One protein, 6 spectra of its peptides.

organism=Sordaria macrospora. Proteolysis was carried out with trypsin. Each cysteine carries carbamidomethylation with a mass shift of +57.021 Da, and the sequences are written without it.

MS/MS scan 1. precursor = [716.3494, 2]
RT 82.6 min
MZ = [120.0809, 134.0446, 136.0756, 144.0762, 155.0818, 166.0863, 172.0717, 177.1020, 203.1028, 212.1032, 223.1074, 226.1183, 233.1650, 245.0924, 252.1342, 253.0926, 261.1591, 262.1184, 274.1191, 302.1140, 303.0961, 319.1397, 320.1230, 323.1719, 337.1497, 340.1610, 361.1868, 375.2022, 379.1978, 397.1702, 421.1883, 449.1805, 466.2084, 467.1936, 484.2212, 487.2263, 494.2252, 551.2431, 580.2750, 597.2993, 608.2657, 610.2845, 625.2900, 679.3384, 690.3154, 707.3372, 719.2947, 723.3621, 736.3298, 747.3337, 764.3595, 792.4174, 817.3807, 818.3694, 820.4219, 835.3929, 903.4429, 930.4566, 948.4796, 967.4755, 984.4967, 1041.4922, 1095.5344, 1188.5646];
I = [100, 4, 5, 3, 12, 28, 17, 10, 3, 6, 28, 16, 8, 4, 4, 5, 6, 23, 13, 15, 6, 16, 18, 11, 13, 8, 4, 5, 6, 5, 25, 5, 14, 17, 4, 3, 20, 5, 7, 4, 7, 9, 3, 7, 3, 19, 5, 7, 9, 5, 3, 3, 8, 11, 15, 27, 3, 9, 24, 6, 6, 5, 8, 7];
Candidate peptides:
  AGPPPSDNVLFNGF 0.99
Marked peaks:
* 120.0809 = imm F
* 144.0762 = NG-CO internal
* 155.0818 = GP internal
* 166.0863 = y1
* 172.0717 = NG internal
* 223.1074 = y2
* 226.1183 = b3
* 233.1650 = LF-CO internal
* 252.1342 = GPP internal
* 261.1591 = LF internal
* 262.1184 = FN internal
* 319.1397 = y3-H2O
* 320.1230 = y3-NH3
* 323.1719 = b4
* 337.1497 = y3
* 375.2022 = LFN internal
* 379.1978 = PPPS internal
* 397.1702 = PPSD internal
* 466.2084 = y4-H2O
* 467.1936 = y4-NH3
* 484.2212 = y4
* 494.2252 = PPPSD internal
* 580.2750 = y5-NH3
* 597.2993 = y5
* 608.2657 = PPPSDN internal
* 610.2845 = PPSDNV internal
* 679.3384 = y6-NH3
* 707.3372 = precursor-H2O++
* 719.2947 = b8-NH3
* 736.3298 = b8
* 817.3807 = b9-H2O
* 818.3694 = b9-NH3
* 835.3929 = b9
* 930.4566 = b10-H2O
* 948.4796 = b10
* 1095.5344 = b11
* 1188.5646 = y11-H2O

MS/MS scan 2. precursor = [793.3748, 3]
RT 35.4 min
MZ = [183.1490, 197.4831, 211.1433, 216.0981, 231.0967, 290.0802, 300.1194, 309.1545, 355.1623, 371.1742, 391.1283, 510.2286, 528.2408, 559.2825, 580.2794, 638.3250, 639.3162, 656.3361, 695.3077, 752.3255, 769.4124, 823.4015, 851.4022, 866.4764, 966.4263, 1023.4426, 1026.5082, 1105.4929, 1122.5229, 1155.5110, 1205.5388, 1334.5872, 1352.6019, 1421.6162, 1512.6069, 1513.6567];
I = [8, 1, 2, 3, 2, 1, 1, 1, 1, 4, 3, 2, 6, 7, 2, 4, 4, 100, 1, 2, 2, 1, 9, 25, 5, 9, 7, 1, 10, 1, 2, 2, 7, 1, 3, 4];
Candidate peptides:
  NTNIHDGVN(+0.98)GVTECPIPPNGGSK 0.99
Marked peaks:
* 183.1490 = PI-CO internal
* 211.1433 = PI internal
* 216.0981 = b2
* 231.0967 = TE internal
* 290.0802 = EC internal
* 309.1545 = PPN internal
* 371.1742 = CPI internal
* 391.1283 = TEC internal
* 510.2286 = PPNGGS internal
* 559.2825 = y6
* 580.2794 = b5
* 638.3250 = y7-H2O
* 639.3162 = y7-NH3
* 656.3361 = y7
* 695.3077 = b6
* 752.3255 = b7
* 769.4124 = y8
* 823.4015 = a8
* 851.4022 = b8
* 866.4764 = y9
* 966.4263 = b9
* 1023.4426 = b10
* 1026.5082 = y10
* 1105.4929 = b11-NH3
* 1122.5229 = b11
* 1205.5388 = b12-H2O
* 1334.5872 = b13-H2O
* 1352.6019 = b13

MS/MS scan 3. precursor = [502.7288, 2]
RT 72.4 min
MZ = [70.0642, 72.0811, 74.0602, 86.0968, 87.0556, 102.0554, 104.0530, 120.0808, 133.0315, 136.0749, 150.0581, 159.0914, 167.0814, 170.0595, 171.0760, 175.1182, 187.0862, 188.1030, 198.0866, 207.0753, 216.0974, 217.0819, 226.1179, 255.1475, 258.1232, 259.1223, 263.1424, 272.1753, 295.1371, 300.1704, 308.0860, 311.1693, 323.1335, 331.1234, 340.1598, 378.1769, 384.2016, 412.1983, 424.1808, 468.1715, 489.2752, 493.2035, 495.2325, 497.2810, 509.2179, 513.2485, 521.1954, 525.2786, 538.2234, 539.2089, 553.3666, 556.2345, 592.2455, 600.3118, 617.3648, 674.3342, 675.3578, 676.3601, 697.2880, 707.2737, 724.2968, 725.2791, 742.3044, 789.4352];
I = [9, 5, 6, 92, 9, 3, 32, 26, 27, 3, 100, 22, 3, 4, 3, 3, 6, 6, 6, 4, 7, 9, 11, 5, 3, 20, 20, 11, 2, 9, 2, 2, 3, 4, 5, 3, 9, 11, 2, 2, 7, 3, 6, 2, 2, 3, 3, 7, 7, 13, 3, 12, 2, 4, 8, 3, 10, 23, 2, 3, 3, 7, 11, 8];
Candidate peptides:
  TDNPGAWLM 0.98
Marked peaks:
* 70.0642 = imm P
* 74.0602 = a1
* 86.0968 = imm L/I
* 87.0556 = imm N
* 104.0530 = imm M
* 150.0581 = y1
* 159.0914 = imm W
* 217.0819 = b2
* 226.1179 = PGA internal
* 258.1232 = AW internal
* 263.1424 = y2
* 272.1753 = WL-CO internal
* 300.1704 = WL internal
* 331.1234 = b3
* 340.1598 = NPGA internal
* 412.1983 = PGAW internal
* 468.1715 = b5-NH3
* 525.2786 = PGAWL internal
* 538.2234 = b6-H2O
* 539.2089 = b6-NH3
* 556.2345 = b6
* 674.3342 = y6
* 724.2968 = b7-H2O

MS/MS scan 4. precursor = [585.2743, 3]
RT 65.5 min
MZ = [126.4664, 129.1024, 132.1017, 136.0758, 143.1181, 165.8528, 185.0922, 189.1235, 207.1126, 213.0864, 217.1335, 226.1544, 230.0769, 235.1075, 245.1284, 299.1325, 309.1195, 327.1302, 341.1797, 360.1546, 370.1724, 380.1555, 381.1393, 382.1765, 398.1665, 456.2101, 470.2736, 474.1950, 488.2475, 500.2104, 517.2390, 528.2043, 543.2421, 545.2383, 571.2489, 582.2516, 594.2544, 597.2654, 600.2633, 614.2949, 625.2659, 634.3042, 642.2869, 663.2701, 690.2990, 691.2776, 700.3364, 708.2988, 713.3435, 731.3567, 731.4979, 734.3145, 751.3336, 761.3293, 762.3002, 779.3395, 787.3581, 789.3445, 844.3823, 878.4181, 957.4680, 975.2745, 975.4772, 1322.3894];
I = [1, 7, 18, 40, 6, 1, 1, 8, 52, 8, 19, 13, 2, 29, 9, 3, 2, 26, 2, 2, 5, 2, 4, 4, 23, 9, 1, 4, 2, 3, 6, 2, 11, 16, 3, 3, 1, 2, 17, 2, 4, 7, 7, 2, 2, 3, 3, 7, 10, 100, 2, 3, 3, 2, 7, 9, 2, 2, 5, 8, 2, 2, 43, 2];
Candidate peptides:
  AYFPDNAPFPKDDSGL 0.99
Marked peaks:
* 132.1017 = y1
* 136.0758 = imm Y
* 185.0922 = PD-CO internal
* 189.1235 = y2
* 207.1126 = a2
* 213.0864 = PD internal
* 217.1335 = FP-CO internal
* 226.1544 = PK internal
* 230.0769 = DN internal
* 235.1075 = b2
* 245.1284 = FP internal
* 327.1302 = PDN internal
* 341.1797 = PKD internal
* 360.1546 = FPD internal
* 382.1765 = b3
* 398.1665 = PDNA internal
* 456.2101 = PKDD internal
* 470.2736 = PFPK internal
* 474.1950 = FPDN internal
* 488.2475 = y9++
* 543.2421 = PKDDS internal
* 594.2544 = b5
* 600.2633 = PKDDSG internal
* 634.3042 = y6
* 642.2869 = PDNAPF internal
* 691.2776 = b6-NH3
* 708.2988 = b6
* 713.3435 = y7-H2O
* 731.3567 = y7
* 761.3293 = b7-H2O
* 779.3395 = b7
* 878.4181 = y8
* 957.4680 = y9-H2O
* 975.4772 = y9

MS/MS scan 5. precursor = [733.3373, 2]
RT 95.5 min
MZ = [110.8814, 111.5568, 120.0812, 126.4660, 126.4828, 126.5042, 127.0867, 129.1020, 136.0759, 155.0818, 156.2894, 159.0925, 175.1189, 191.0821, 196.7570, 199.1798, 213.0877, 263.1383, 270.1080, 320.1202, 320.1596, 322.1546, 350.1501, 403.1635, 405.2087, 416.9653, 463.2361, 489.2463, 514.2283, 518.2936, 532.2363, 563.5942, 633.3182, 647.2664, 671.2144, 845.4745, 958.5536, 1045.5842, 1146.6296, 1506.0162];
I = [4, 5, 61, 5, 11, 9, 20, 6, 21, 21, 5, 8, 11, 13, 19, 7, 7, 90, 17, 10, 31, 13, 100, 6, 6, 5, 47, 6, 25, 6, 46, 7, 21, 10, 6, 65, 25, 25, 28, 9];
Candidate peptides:
  YWLIENDPDGPF 0.99
Marked peaks:
* 120.0812 = imm F
* 127.0867 = GP-CO internal
* 136.0759 = imm Y
* 155.0818 = GP internal
* 159.0925 = imm W
* 213.0877 = DP internal
* 263.1383 = y2
* 270.1080 = PDG internal
* 320.1596 = y3
* 322.1546 = a2
* 350.1501 = b2
* 463.2361 = b3
* 514.2283 = y5-H2O
* 532.2363 = y5
* 647.2664 = y6

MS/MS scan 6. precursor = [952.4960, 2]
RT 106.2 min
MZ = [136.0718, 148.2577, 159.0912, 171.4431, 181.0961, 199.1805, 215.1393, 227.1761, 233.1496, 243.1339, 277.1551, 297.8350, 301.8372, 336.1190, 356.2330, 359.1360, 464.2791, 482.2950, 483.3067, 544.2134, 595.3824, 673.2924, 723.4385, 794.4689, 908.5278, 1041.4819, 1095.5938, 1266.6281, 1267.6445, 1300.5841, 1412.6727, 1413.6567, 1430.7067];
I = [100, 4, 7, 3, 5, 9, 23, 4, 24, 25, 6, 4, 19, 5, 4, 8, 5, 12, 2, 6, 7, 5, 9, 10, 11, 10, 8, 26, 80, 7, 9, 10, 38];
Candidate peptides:
  IIGPTLQANWGDYLEIT 0.99
Marked peaks:
* 159.0912 = imm W
* 199.1805 = a2
* 215.1393 = y2-H2O
* 227.1761 = b2
* 233.1496 = y2
* 336.1190 = GDY internal
* 359.1360 = WGD internal
* 464.2791 = b5-H2O
* 482.2950 = b5
* 595.3824 = b6
* 723.4385 = b7
* 794.4689 = b8
* 908.5278 = b9
* 1266.6281 = b12
* 1412.6727 = b13-NH3

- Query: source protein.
  laccase (SMACR_06098, A0A8S8ZT16).

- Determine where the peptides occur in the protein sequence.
  IIGPTLQANWGDYLEIT (114-130), NTNIHDGVNGVTECPIPPNGGSK (151-173), AGPPPSDNVLFNGF (240-253), YWLIENDPDGPF (461-472), TDNPGAWLM (538-546), AYFPDNAPFPKDDSGL (590-605).

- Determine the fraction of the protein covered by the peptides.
  A total of 91 of 618 residues (15%).